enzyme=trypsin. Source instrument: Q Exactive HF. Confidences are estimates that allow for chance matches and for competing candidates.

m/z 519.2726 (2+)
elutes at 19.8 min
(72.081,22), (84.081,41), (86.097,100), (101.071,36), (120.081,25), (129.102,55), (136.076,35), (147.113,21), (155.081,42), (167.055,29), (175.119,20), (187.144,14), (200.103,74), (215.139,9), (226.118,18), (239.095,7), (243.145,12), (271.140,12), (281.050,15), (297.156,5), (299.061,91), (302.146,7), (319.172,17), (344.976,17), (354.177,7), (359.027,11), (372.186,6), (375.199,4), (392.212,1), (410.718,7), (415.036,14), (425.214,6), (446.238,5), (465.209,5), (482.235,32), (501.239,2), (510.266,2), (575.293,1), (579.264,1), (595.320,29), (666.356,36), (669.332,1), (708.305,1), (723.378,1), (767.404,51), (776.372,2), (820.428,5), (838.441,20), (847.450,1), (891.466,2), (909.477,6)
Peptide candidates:
* GAAATALYGSR (99%)
Modified residues: none
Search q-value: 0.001
Measured neutral mass: 1036.531 Da
Peak labels:
m/z 86.097: Imm-L/I
m/z 101.071: a2
m/z 136.076: Imm-Y
m/z 175.119: y1
m/z 200.103: b3
m/z 243.145: a4
m/z 271.140: b4
m/z 302.146: y3-NH3
m/z 319.172: y3
m/z 354.177: b5-H2O
m/z 372.186: b5
m/z 375.199: y7-H2O++
m/z 410.718: y8-H2O++
m/z 425.214: b6-H2O
m/z 446.238: y9-H2O++
m/z 465.209: y4-NH3
m/z 482.235: y4
m/z 510.266: precursor-H2O++
m/z 595.320: y5
m/z 666.356: y6
m/z 767.404: y7
m/z 820.428: y8-H2O
m/z 838.441: y8
m/z 891.466: y9-H2O
m/z 909.477: y9